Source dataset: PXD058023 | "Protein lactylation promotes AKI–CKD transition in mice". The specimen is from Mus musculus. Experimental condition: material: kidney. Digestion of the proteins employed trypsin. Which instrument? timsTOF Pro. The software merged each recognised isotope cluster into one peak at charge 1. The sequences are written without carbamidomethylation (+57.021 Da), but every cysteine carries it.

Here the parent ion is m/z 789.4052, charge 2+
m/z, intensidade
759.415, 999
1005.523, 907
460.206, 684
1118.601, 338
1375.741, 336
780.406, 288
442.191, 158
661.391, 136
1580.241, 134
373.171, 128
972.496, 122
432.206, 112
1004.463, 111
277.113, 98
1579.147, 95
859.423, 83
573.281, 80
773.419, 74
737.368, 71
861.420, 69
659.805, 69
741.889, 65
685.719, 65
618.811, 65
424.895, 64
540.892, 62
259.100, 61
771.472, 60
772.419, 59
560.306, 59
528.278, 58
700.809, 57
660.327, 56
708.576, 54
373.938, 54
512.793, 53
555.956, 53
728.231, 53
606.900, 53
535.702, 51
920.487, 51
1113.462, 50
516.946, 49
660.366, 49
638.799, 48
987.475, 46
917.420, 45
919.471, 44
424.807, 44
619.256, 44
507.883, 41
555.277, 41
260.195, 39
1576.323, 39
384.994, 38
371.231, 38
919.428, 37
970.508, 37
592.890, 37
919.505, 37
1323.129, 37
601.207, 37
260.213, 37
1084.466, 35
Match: SDGK(lac)ISEQSDAKLK
Confidence: 75%
Runners-up: other (25%)
Fragment matches: y(9) (1005.523); b(4) (460.206); y(10) (1118.601); y(12) (1375.741); p-18^2 (780.406); b(4)-18 (442.191); y(6) (661.391); internal-DGK(lac) (373.171); a(4) (432.206); b(9) (1004.463); b(5) (573.281); y(13)-17^2 (737.368); b(12)^2 (659.805); y(7)-17 (772.419); b(6) (660.327); b(8) (917.420); b(5)-18 (555.277); y(2) (260.195); internal-GK(lac)I (371.231)